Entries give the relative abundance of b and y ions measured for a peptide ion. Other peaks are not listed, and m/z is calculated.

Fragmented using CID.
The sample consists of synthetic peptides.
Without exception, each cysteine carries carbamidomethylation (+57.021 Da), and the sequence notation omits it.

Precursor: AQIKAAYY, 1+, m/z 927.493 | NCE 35
746.420;100.0 [b(7)]
728.398;18.0 [y(6)]
615.314;16.0 [y(5)]
583.356;41.0 [b(6)]
512.319;19.0 [b(5)]
441.282;6.0 [b(4)]
416.182;1.0 [y(3)]
313.187;7.0 [b(3)]

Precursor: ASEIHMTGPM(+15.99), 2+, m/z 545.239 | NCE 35
931.401;16.0 [y(8)]
924.424;21.0 [b(9)]
827.372;59.0 [b(8)]
802.359;18.0 [y(7)]
770.350;100.0 [b(7)]
689.275;36.0 [y(6)]
669.302;30.0 [b(6)]
552.216;4.0 [y(5)]
538.262;18.0 [b(5)]
509.720;27.0 [y(9)²⁺]
466.204;26.0 [y(8)²⁺]
462.716;20.0 [b(9)²⁺]
421.175;29.0 [y(4)]
401.683;3.0 [y(7)²⁺]
401.203;7.0 [b(4)]
320.127;100.0 [y(3)]
288.119;11.0 [b(3)]
269.635;14.0 [b(5)²⁺]
263.106;63.0 [y(2)]
166.053;33.0 [y(1)]
159.076;3.0 [b(2)]

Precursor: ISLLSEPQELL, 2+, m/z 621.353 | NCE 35
1110.604;10.0 [b(10)]
997.520;35.0 [b(9)]
928.499;3.0 [y(8)]
868.477;6.0 [b(8)]
815.415;29.0 [y(7)]
728.383;24.0 [y(6)]
643.366;42.0 [b(6)]
599.340;100.0 [y(5)]
514.324;11.0 [b(5)]
427.292;17.0 [b(4)]
374.229;2.0 [y(3)]
314.207;6.0 [b(3)]
245.186;5.0 [y(2)]

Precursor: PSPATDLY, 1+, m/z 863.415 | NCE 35
766.362;3.0 [y(7)]
682.341;43.0 [b(7)]
679.330;100.0 [y(6)]
569.257;22.0 [b(6)]
511.240;2.0 [y(4)]
454.230;5.0 [b(5)]
353.182;4.0 [b(4)]

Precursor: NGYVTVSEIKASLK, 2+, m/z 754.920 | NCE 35
1362.726;5.0 [b(13)]
1249.642;5.0 [b(12)]
1174.704;55.0 [y(11)]
1162.610;5.0 [b(11)]
1091.573;3.0 [b(10)]
1075.636;100.0 [y(10)]
974.588;35.0 [y(9)]
963.478;4.0 [b(9)]
875.520;91.0 [y(8)]
850.394;3.0 [b(8)]
788.488;11.0 [y(7)]
721.352;1.0 [b(7)]
697.898;16.0 [y(13)²⁺]
681.867;3.0 [b(13)²⁺]
669.387;26.0 [y(12)²⁺]
659.445;14.0 [y(6)]
634.320;4.0 [b(6)]
625.325;2.0 [b(12)²⁺]
587.856;23.0 [y(11)²⁺]
581.809;2.0 [b(11)²⁺]
546.361;11.0 [y(5)]
538.322;5.0 [y(10)²⁺]
535.251;4.0 [b(5)]
487.798;1.0 [y(9)²⁺]
438.263;3.0 [y(8)²⁺]
434.203;11.0 [b(4)]
418.266;11.0 [y(4)]
347.229;6.0 [y(3)]
335.135;50.0 [b(3)]
260.197;2.0 [y(2)]

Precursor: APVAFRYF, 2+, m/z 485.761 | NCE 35
899.477;2.0 [y(7)]
805.436;13.0 [b(7)]
802.425;44.0 [y(6)]
703.356;84.0 [y(5)]
642.372;7.0 [b(6)]
632.319;58.0 [y(4)]
450.242;100.0 [y(7)²⁺]
403.221;21.0 [b(7)²⁺]
401.716;14.0 [y(6)²⁺]
339.203;30.0 [b(4)]
329.150;6.0 [y(2)]
321.690;7.0 [b(6)²⁺]
268.166;23.0 [b(3)]
169.097;19.0 [b(2)]
166.086;10.0 [y(1)]

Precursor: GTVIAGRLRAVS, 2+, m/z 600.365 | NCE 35
942.584;2.0 [y(9)]
829.500;4.0 [y(8)]
768.473;3.0 [b(8)]
758.463;4.0 [y(7)]
655.389;8.0 [b(7)]
571.854;19.0 [y(11)²⁺]
547.843;100.0 [b(11)²⁺]
545.341;12.0 [y(5)]
521.330;29.0 [y(10)²⁺]
499.287;10.0 [b(6)]
498.309;34.0 [b(10)²⁺]
471.796;10.0 [y(9)²⁺]
462.791;54.0 [b(9)²⁺]
442.266;5.0 [b(5)]
432.257;5.0 [y(4)]
415.254;5.0 [y(8)²⁺]
379.735;2.0 [y(7)²⁺]
371.229;5.0 [b(4)]
351.224;1.0 [y(6)²⁺]
258.145;6.0 [b(3)]

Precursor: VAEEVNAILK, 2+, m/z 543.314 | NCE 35
986.552;20.0 [y(9)]
939.515;17.1 [b(9)]
915.515;100.0 [y(8)]
826.430;10.0 [b(8)]
786.472;55.7 [y(7)]
713.346;5.7 [b(7)]
657.429;45.7 [y(6)]
642.309;4.3 [b(6)]
558.361;48.6 [y(5)]
528.266;21.4 [b(5)]
493.779;20.0 [y(9)²⁺]
458.261;34.3 [y(8)²⁺]
444.318;15.7 [y(4)]
429.198;21.4 [b(4)]
393.740;2.9 [y(7)²⁺]
373.281;50.0 [y(3)]
329.218;5.7 [y(6)²⁺]
300.155;11.4 [b(3)]
260.197;44.3 [y(2)]
171.113;21.4 [b(2)]

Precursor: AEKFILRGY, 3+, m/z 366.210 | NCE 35
768.440;1.8 [y(6)]
621.372;3.5 [y(5)]
589.334;14.0 [b(5)]
513.293;29.8 [y(8)²⁺]
508.288;100.0 [y(4)]
476.250;12.3 [b(4)]
458.274;31.6 [b(8)²⁺]
448.771;43.8 [y(7)²⁺]
429.763;10.5 [b(7)²⁺]
395.204;29.8 [y(3)]
351.713;8.8 [b(6)²⁺]
329.182;5.3 [b(3)]
311.190;5.3 [y(5)²⁺]
295.171;14.0 [b(5)²⁺]
254.648;21.1 [y(4)²⁺]
239.103;5.3 [y(2)]
201.087;10.5 [b(2)]
182.081;14.0 [y(1)]
165.095;5.3 [b(3)²⁺]

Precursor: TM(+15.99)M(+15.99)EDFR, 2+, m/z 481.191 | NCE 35
860.328;2.0 [y(6)]
787.264;1.0 [b(6)]
713.292;55.0 [y(5)]
640.195;71.0 [b(5)]
566.257;10.0 [y(4)]
525.168;3.0 [b(4)]
437.214;6.0 [y(3)]
430.667;14.0 [y(6)²⁺]
396.126;4.0 [b(3)]
357.150;2.0 [y(5)²⁺]
322.187;100.0 [y(2)]
249.090;10.0 [b(2)]
175.119;2.0 [y(1)]

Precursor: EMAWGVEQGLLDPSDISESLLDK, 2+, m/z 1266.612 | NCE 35
1957.996;2.0 [y(18)]
1858.928;9.0 [y(17)]
1828.842;1.0 [b(17)]
1741.810;4.0 [b(16)]
1729.885;4.0 [y(16)]
1628.726;2.0 [b(15)]
1601.827;22.0 [y(15)]
1544.805;12.0 [y(14)]
1431.721;30.0 [y(13)]
1329.614;22.0 [b(12)]
1318.637;66.0 [y(12)]
1214.587;28.0 [b(11)]
1203.610;100.0 [y(11)]
1136.571;11.0 [y(21)²⁺]
1106.558;3.0 [y(10)]
1101.503;35.0 [b(10)]
1019.526;4.0 [y(9)]
1008.013;3.0 [y(19)²⁺]
988.419;3.0 [b(9)]
979.502;3.0 [y(18)²⁺]
931.398;8.0 [b(8)]
904.499;5.0 [y(8)]
803.339;5.0 [b(7)]
801.417;2.0 [y(15)²⁺]
791.415;12.0 [y(7)]
704.383;3.0 [y(6)]
674.297;4.0 [b(6)]
575.340;3.0 [y(5)]
488.308;3.0 [y(4)]

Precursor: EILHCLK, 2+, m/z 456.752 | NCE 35
766.392;17.0 [b(6)]
670.370;100.0 [y(5)]
653.308;4.0 [b(5)]
557.286;62.0 [y(4)]
493.277;9.0 [b(4)]
420.228;42.0 [y(3)]
392.231;18.0 [y(6)²⁺]
356.218;7.0 [b(3)]
335.689;48.0 [y(5)²⁺]
279.147;21.0 [y(4)²⁺]
260.197;6.0 [y(2)]
243.134;23.0 [b(2)]
147.113;6.0 [y(1)]